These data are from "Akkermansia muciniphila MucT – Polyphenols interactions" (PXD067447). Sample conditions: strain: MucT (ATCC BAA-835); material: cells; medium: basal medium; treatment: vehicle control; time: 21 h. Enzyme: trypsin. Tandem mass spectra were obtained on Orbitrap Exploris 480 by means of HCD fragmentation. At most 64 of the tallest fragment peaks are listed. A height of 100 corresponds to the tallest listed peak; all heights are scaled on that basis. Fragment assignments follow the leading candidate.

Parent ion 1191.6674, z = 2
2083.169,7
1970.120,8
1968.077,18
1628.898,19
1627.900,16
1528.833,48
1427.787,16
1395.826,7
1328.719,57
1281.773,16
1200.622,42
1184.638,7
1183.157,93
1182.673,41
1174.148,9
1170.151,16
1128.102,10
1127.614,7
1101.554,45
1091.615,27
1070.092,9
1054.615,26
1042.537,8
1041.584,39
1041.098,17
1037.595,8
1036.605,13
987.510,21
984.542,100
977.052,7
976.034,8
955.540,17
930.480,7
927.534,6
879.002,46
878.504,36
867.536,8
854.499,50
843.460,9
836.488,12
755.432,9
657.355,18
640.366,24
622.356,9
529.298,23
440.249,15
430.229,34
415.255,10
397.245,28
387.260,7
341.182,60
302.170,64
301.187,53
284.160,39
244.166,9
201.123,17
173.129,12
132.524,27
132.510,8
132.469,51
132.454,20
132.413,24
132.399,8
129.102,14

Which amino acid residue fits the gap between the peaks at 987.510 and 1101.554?
The gap comes to 114.044. The residue that fits is asparagine (N), residue mass 114.043.

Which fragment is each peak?
244.166: y2 +PK, 301.187: y3 +G, 430.229: y4 +E, 529.298: y5 +V, 657.355: y6 +Q, 843.460: y8 +SV, 987.510: y10 +GS, 1101.554: y11 +N, 1200.622: y12 +V, 1328.719: y13 +K, 1427.787: y14 +V, 1528.833: y15 +T, 1627.900: y16 +V, 878.504: y17++ +K, 1968.077: y19 +PD, 984.542: y19++, 1091.615: y21++ +TL, 201.123: b2 +SI, 302.170: b3 +T, 415.255: b4 +L, 755.432: b7 +PDK, 854.499: b8 +V, 955.540: b9 +T, 1054.615: b10 +V, 1281.773: b12 +KV, 1395.826: b13 +N, 977.052: b19++, 1041.584: b20++ +E, 1070.092: b21++ +G, 129.102: y1-H2O, 976.034: y19-NH3++, 284.160: b3-H2O, 397.245: b4-H2O, 836.488: b8-H2O, 1036.605: b10-H2O, 1037.595: b10-NH3, 173.129: a2, 387.260: a4, 1183.157: parent-NH3++, 341.182: int PDK, 440.249: int PDKV, 640.366: int PDKVTV, 879.002: y17++ isotope, 1628.898: y16 isotope

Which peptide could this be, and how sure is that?
SITLPDKVTVKVNGSSVQVEGPK (99%)

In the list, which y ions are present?
y2, y3, y4, y5, y6, y8, y10, y11, y12, y13, y14, y15, y16, y17, y19 and y21.